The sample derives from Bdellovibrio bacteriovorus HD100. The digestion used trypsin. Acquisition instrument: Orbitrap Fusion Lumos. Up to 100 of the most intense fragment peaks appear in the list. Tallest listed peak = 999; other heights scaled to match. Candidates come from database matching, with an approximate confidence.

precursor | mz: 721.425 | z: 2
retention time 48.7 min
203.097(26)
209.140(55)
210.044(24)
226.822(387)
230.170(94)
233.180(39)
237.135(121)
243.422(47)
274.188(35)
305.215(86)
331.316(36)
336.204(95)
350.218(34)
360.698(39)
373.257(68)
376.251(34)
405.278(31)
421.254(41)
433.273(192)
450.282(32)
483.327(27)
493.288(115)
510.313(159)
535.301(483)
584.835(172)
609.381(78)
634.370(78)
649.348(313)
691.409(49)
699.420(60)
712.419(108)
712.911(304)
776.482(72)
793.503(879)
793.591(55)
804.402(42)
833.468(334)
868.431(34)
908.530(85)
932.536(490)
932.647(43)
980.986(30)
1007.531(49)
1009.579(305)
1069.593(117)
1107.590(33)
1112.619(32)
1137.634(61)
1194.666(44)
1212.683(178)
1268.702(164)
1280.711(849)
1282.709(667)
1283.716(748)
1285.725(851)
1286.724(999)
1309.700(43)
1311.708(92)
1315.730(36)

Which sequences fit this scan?
(tmtpro)-QTDAIVHVVR
Posterior probability: 99%

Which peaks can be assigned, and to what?
209.140 (int VH-28), 237.135 (int VH), 274.188 (y2), 305.215 (tag ion), 336.204 (int VHV), 350.218 (int IVH), 373.257 (y3), 405.278 (a1), 421.254 (int AIVH), 433.273 (b1), 493.288 (y4-17), 510.313 (y4), 535.301 (b7^2), 584.835 (b8^2), 609.381 (y5), 634.370 (b9^2), 649.348 (b3), 712.419 (precursor-18^2), 712.911 (precursor-17^2), 776.482 (y7-17), 793.503 (y7), 833.468 (b5), 908.530 (y8), 932.536 (b6), 1009.579 (y9), 1069.593 (b7)

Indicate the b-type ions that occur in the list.
b1, b3, b5, b6, b7, b8 and b9.

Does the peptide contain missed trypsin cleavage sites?
No.

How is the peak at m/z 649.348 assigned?
m/z 649.348 is identified as b3, representing the first 3 residues (QTD), charge 1+.